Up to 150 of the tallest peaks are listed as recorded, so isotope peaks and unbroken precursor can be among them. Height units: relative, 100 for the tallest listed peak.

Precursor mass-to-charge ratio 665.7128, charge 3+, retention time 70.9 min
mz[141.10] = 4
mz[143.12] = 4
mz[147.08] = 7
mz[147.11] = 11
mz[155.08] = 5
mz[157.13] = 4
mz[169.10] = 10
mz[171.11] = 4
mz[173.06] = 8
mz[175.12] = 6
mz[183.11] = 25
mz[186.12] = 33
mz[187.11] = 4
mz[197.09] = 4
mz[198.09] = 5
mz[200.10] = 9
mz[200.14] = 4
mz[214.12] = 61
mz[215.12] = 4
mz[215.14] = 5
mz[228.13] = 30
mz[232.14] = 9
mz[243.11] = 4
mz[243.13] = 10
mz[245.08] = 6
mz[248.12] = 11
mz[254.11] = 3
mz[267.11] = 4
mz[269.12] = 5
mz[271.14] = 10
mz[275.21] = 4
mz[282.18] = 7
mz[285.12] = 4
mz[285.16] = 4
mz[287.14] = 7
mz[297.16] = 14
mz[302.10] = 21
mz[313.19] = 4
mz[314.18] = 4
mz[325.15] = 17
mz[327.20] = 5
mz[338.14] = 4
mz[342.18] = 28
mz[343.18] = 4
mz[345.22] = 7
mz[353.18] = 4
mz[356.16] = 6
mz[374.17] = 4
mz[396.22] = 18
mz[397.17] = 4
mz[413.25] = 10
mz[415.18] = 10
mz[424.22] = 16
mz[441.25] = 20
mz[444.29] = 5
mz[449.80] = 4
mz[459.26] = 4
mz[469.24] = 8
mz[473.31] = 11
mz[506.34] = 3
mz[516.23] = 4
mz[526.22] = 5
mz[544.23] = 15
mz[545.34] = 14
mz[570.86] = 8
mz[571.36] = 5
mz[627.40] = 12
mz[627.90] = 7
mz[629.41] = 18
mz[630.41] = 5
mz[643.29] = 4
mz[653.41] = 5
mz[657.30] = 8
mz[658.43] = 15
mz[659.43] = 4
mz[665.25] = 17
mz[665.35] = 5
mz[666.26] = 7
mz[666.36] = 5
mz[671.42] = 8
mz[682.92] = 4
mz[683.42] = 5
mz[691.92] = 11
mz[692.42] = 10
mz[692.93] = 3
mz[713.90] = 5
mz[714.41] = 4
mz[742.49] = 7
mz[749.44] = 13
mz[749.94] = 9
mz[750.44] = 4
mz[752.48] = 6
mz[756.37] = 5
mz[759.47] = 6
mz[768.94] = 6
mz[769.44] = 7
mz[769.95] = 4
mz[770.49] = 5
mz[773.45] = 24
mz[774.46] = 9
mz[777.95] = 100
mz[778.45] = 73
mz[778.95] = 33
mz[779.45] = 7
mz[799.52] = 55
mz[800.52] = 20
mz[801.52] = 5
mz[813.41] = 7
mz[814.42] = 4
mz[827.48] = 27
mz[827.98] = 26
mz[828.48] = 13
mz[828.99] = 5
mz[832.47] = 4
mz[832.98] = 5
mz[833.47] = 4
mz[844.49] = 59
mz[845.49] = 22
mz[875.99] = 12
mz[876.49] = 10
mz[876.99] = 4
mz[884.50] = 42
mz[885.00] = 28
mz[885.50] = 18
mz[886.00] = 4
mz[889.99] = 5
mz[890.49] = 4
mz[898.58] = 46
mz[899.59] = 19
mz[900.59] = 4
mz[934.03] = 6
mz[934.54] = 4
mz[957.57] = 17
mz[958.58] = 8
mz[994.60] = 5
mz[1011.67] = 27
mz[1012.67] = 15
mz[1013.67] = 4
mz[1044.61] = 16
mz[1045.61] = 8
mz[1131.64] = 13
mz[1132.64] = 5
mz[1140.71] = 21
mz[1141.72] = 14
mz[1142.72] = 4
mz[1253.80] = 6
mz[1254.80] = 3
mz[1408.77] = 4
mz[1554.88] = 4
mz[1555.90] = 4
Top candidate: GAVNVGDELEIVGIRPTKK - 0.99
PTMs: none
Calculated mass: 1994.1160 Da
Precursor mass error: +0.3 ppm
Intensity explained: 66%
Cleavages seen: 16 of 18
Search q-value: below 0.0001
Protein match: Elongation factor Tu (tuf1, A1B002)
Location: 232-250
Precursor neutral mass: 1994.117 Da
Stretches of unproven order: G1-A2, P16-T17
Peak annotations:
143.12,int. AV-CO
147.11,y1
171.11,int. AV
173.06,int. GD
186.12,int. VN-CO
200.14,a3
214.12,int. VN
215.12,int. VN M+1
215.14,int. EL-CO
228.13,b3
243.13,int. EL
245.08,int. DE
271.14,int. NVG
275.21,y2
285.16,int. AVN
302.10,int. GDE
313.19,int. VNV
314.18,a4
325.15,b4-NH3
327.20,int. PTK
342.18,b4
343.18,b4 M+1
413.25,a5
415.18,int. GDEL
424.22,b5-NH3
441.25,b5
449.80,y8++
473.31,y4
506.34,y9++
570.86,y10++
571.36,y10++ M+1
627.40,y11++
627.90,y11++ M+1
629.41,y5
630.41,y5 M+1
682.92,y12-H2O++
683.42,y12-H2O++ M+1
691.92,y12++
692.42,y12++ M+1
692.93,y12++ M+2
742.49,y6
749.44,y13++
749.94,y13++ M+1
750.44,y13++ M+2
768.94,y14-H2O++
769.44,y14-H2O++ M+1
769.95,y14-H2O++ M+2
777.95,y14++
778.45,y14++ M+1
778.95,y14++ M+2
779.45,y14++ M+3
799.52,y7
800.52,y7 M+1
801.52,y7 M+2
827.48,y15++
827.98,y15++ M+1
828.48,y15++ M+2
828.99,y15++ M+3
875.99,y16-NH3++
876.49,y16-NH3++ M+1
876.99,y16-NH3++ M+2
884.50,y16++
885.00,y16++ M+1
885.50,y16++ M+2
886.00,y16++ M+3
898.58,y8
899.59,y8 M+1
900.59,y8 M+2
934.03,y17++
934.54,y17++ M+1
1011.67,y9
1012.67,y9 M+1
1013.67,y9 M+2
1140.71,y10
1141.72,y10 M+1
1142.72,y10 M+2
1253.80,y11
1254.80,y11 M+1
1554.88,y14

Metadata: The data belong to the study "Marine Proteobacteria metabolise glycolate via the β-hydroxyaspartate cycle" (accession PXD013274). The sample was prepared from Paracoccus denitrificans PD1222. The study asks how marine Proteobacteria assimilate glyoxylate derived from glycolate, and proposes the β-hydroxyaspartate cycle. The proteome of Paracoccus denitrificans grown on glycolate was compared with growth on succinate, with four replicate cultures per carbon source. Proteolytic enzyme: trypsin. MS used: Q Exactive.